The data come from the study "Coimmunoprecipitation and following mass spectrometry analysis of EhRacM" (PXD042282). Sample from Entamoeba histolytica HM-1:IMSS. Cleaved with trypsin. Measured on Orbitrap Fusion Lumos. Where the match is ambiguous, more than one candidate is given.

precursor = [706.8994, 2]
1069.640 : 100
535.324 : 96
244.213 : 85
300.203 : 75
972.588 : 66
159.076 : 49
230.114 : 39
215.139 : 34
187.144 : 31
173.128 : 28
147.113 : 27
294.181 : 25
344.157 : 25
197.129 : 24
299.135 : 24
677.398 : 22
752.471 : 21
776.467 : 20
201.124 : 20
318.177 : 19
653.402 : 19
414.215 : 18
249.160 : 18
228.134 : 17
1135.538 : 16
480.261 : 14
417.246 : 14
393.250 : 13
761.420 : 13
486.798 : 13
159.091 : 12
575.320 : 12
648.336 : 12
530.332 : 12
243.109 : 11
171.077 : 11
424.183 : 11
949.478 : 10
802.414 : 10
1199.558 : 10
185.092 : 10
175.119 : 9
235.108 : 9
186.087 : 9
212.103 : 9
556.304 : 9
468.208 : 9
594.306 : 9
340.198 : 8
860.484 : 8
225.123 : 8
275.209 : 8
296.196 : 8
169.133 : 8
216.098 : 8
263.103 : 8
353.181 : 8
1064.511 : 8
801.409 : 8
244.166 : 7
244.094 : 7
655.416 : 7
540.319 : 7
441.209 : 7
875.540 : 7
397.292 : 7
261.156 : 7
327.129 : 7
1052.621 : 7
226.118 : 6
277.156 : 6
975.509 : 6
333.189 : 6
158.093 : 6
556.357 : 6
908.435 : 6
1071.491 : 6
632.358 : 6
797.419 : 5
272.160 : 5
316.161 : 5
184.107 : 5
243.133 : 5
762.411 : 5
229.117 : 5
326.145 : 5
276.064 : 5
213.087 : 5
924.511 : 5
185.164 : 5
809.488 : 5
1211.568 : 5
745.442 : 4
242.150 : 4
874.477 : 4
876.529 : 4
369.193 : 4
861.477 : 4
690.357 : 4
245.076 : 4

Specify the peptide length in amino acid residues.
The peptide is 14 residues long.

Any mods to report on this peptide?
Modifications to report: none.

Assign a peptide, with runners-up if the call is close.
TGANPPVVFLVGNK
Certainty: secure, 99%

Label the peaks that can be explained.
y1 = 147.113 | b2 = 159.076 | b3-H2O = 212.103 | b3 = 230.114 | GAN internal = 243.109 | y2 = 261.156 | PPV internal = 294.181 | PVV internal = 296.196 | a4 = 316.161 | y3 = 318.177 | b4-H2O = 326.145 | b4-NH3 = 327.129 | b4 = 344.157 | PPVV internal = 393.250 | y4 = 417.246 | b5-NH3 = 424.183 | b5 = 441.209 | y9^2 = 486.798 | y5 = 530.332 | y10^2 = 535.324 | PPVVF internal = 540.319 | PPVVFL internal = 653.402 | PVVFLV internal = 655.416 | y6 = 677.398 | y7 = 776.467 | y8 = 875.540 | y9 = 972.588 | y10-NH3 = 1052.621 | y10 = 1069.640